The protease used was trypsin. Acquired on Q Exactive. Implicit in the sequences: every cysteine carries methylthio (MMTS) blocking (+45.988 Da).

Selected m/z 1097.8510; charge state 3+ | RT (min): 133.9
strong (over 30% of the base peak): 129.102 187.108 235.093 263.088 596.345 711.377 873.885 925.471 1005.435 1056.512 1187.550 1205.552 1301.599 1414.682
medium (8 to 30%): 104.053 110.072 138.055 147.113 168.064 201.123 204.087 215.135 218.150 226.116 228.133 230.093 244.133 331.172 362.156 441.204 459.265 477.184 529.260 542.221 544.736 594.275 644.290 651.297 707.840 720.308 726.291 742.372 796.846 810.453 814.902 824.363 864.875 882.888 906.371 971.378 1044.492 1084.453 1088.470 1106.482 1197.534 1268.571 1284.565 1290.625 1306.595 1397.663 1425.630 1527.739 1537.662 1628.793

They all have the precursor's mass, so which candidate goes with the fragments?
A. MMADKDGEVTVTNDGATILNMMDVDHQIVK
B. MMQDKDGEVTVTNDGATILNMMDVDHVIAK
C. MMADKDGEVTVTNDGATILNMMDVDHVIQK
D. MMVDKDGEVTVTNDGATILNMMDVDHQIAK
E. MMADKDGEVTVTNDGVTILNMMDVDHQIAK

D

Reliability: near certain, 99%
Peak assignments: 1301.599 [y11], 1414.682 [y12], 1056.512 [y9], 596.345 [y5], 1187.550 [y10], 263.088 [b2], 925.471 [y8], 1005.435 [b9], 1205.552 [b11], 873.885 [b17-H2O^2], 235.093 [a2], 711.377 [y6], 129.102 [y1-H2O], 1106.482 [b10], 810.453 [y7], 1628.793 [y14], 1527.739 [y13], 906.371 [b8], 218.150 [y2], 707.840 [y12^2], 720.308 [b6], 594.275 [y10^2], 1088.470 [b10-H2O], 1306.595 [b12], 104.053 [Imm-M], 1284.565 [y11-NH3], 147.113 [y1], 1397.663 [y12-NH3], 814.902 [y14^2], 1044.492 [b20-NH3^2], 796.846 [b15^2], 882.888 [b17^2], 362.156 [b3], 651.297 [y11^2], 544.736 [b10-H2O^2], 110.072 [Imm-H], 477.184 [b4], 201.123 [y2-NH3], 228.133 [int LN]